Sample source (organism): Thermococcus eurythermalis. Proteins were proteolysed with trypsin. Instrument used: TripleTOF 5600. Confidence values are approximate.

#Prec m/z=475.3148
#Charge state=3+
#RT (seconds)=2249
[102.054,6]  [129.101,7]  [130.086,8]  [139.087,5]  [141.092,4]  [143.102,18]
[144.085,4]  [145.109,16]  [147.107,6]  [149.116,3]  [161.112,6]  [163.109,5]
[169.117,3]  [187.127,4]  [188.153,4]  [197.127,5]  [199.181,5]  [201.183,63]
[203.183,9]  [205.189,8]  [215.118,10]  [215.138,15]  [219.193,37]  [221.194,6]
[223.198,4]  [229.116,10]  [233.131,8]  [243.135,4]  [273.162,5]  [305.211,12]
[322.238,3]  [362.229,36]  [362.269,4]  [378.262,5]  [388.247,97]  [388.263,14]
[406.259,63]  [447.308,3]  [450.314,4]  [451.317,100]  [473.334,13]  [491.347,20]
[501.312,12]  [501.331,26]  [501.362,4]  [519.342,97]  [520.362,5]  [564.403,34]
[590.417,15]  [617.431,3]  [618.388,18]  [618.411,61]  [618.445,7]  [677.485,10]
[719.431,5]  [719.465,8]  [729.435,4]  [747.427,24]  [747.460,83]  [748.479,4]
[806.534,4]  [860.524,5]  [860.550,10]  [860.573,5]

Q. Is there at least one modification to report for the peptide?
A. Yes: an iTRAQ 8-plex tag on the N-terminus and an iTRAQ 8-plex tag on K7.

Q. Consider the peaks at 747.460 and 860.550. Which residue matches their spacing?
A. It works out to 113.090, which fits leucine or isoleucine (L/I) (residue mass 113.084).

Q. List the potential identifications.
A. [+304.2054]-TLVELIK[+304.2054] - 99%

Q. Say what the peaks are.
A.
imm E: 102.054
int EL-CO: 215.138
int VE: 229.116
int EL: 243.135
whole tag: 305.211
a1: 378.262
b1: 406.259
y1: 451.317
a2: 491.347
b2-H2O: 501.331
b2: 519.342
y2: 564.403
a3: 590.417
b3: 618.411
y3: 677.485
a4: 719.465
b4-H2O: 729.435
b4: 747.460
y4: 806.534
b5: 860.550

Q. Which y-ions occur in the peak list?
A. y1, y2, y3 and y4.

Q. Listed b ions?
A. b1, b2, b3, b4 and b5.